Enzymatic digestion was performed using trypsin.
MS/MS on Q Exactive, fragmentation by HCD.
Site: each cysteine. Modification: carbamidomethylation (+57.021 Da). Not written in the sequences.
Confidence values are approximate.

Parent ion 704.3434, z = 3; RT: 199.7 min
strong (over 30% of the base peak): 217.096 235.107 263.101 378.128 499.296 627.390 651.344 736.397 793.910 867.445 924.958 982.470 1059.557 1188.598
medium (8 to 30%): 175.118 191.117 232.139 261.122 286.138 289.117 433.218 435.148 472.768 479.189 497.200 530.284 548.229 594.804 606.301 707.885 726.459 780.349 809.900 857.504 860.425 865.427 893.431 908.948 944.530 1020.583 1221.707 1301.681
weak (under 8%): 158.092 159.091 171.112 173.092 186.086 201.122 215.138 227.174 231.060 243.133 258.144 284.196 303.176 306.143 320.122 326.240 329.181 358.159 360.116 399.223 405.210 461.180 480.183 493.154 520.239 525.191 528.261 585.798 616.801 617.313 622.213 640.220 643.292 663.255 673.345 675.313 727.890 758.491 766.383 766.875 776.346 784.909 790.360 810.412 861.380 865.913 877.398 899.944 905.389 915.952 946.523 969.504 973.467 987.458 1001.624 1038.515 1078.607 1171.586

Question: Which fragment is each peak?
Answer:
ion	m/z
y1-NH3	158.092
int GL	171.112
y1	175.118
int LL	227.174
int DD	231.060
a2	235.107
b2	263.101
int GLL	284.196
int DGL	286.138
y2	303.176
int FDG	320.122
b3-H2O	360.116
b3	378.128
int DGLL	399.223
int DFDG	435.148
int DDFD	493.154
a4	497.200
y4	499.296
b4	525.191
y10-H2O 2+	585.798
y10 2+	594.804
b5-H2O	622.213
y5	627.390
b5	640.220
y11 2+	651.344
y12 2+	707.885
y13-NH3 2+	727.890
y13 2+	736.397
y14-H2O 2+	784.909
y14 2+	793.910
y15 2+	867.445
y16-H2O 2+	915.952
y16 2+	924.958
y17-H2O 2+	973.467
y17 2+	982.470
y10	1188.598
y11	1301.681

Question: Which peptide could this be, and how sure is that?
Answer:
#1 FDDFDGLLDDSMIKPVQR (0.99)

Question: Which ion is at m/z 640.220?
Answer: m/z 640.220 corresponds to b5, i.e. the first 5 residues (FDDFD), charge 1+.

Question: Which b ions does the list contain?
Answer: b2, b3, b4 and b5.